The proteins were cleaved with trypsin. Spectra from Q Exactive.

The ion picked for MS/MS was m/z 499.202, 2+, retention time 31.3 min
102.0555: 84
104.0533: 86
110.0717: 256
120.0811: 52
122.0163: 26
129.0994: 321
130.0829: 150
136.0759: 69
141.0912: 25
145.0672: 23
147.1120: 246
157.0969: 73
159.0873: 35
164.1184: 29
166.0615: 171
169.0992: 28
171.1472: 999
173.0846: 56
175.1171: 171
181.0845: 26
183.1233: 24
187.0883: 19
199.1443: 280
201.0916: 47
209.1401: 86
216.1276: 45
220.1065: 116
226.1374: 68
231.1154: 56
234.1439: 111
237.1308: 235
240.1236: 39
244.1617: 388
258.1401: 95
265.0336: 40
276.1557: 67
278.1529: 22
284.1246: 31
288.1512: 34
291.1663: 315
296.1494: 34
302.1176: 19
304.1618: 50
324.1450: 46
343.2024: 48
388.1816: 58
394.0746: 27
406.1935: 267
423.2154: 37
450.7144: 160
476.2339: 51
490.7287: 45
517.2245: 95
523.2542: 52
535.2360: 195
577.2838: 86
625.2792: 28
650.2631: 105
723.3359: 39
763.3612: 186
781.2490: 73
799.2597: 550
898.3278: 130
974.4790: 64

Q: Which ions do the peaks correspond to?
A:
m/z 102.0555: imm. E
m/z 147.1120: y1
m/z 171.1472: a2
m/z 199.1443: b2
m/z 234.1439: y2
m/z 265.0336: internal C(+45.99)D
m/z 291.1663: y3
m/z 388.1816: y4-H2O
m/z 394.0746: internal C(+45.99)DE
m/z 406.1935: y4
m/z 517.2245: y5-H2O
m/z 535.2360: y5
m/z 650.2631: y6
m/z 781.2490: y7-H2O
m/z 799.2597: y7
m/z 898.3278: y8

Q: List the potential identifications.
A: VVC(+45.99)DEN(+0.98)GSK (near certain)

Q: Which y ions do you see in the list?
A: y1, y2, y3, y4, y5, y6, y7 and y8.

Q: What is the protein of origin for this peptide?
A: Polyadenylate-binding protein (PABPC1, A0A8V0YD15), residues 130 to 138 (other genes whose proteins hold it: 2).